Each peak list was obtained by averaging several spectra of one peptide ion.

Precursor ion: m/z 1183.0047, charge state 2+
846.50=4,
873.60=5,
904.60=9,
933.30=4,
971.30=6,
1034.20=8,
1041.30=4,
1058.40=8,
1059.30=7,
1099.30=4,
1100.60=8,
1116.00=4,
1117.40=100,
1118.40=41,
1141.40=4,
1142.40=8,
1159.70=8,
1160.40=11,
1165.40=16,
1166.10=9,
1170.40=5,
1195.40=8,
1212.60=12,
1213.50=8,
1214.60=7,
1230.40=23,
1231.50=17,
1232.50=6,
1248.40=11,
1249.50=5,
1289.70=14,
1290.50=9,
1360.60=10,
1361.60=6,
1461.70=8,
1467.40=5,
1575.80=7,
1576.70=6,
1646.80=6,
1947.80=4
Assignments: 846.50 (y8) | 933.30 (y9) | 1117.40 (y11) | 1289.70 (y13) | 1360.60 (y14) | 1461.70 (y15) | 1575.80 (y16) | 1646.80 (y17) | 904.60 (b9) | 1248.40 (b13) | 1947.80 (b20) | 1100.60 (y11-NH3) | 1058.40 (b11-H2O) | 1160.40 (b12-NH3) | 1230.40 (b13-H2O) | 1118.40 (y11 isotope) | 1249.50 (b13 isotope) | 1290.50 (y13 isotope) | 1361.60 (y14 isotope) | 1576.70 (y16 isotope)
Ranking:
* GSSDENEANTATAPSSNEANGVDK (90%)
Theoretical neutral mass: 2363.9949 Da
Intensity explained: 66%

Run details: Sample from Schizosaccharomyces pombe. Tandem mass spectra were obtained by CID. MS2 resolution: low (0.5 m/z tolerance).